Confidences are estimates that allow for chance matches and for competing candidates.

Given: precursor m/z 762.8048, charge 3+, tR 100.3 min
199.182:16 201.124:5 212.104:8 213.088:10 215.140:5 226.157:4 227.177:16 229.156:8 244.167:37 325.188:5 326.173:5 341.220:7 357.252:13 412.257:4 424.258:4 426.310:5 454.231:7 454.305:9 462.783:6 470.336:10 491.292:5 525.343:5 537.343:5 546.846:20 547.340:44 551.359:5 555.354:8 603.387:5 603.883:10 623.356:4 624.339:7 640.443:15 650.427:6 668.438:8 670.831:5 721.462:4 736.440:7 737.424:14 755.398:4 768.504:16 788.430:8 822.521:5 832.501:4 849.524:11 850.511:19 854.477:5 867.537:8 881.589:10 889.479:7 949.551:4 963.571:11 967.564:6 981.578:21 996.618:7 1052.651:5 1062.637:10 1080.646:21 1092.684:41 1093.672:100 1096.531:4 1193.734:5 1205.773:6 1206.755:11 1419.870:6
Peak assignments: 244.167 (y2 +PK), 357.252 (y3 +L), 470.336 (y4 +L), 640.443 (y6 +AV), 768.504 (y7 +Q), 881.589 (y8 +I), 996.618 (y9 +N[Deamidated]), 1093.672 (y10 +P), 547.340 (y10(2+)), 1206.755 (y11 +L), 603.883 (y11(2+)), 1419.870 (y14 +GGV), 227.177 (b2 +LL), 341.220 (b4 +GG), 454.305 (b5 +I), 555.354 (b6 +T), 668.438 (b7 +I), 867.537 (b9 +AQ), 981.578 (b11 +GG), 1080.646 (b12 +V), 1193.734 (b13 +L), 226.157 (y2-H2O), 537.343 (b6-H2O), 650.427 (b7-H2O), 721.462 (b8-H2O), 849.524 (b9-H2O), 850.511 (b9-NH3), 963.571 (b11-H2O), 1062.637 (b12-H2O), 199.182 (a2), 426.310 (a5), 1052.651 (a12), 213.088 (internal-PN[Deamidated]), 215.140 (internal-IT), 326.173 (internal-LPN[Deamidated]), 412.257 (internal-IQAV), 454.231 (internal-PN[Deamidated]IQ), 624.339 (internal-PN[Deamidated]IQAV)
Best candidate: LLGGITIAQGGVLPN[Deamidated]IQAVLLPK
Confidence in the match: confident, 98%
Modified residues: deamidation on N15 | Elemental formula: C106H184N26O29 | Calculated mass: 2285.3723 Da | Intensity explained: 72%

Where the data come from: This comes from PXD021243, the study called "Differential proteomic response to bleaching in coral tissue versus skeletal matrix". Inner skeleton pieces sonicated in urea/bicarbonate, reduced with TCEP, alkylated with iodoacetamide, trypsin digested, desalted on spin columns; label-free nanoLC-MS/MS on a fused silica capillary column with Q Exactive Plus. Sample conditions: organism: Montipora capitata; material: skeletal matrix; treatment: non-bleached. The sample was digested using trypsin. Fragmentation | HCD.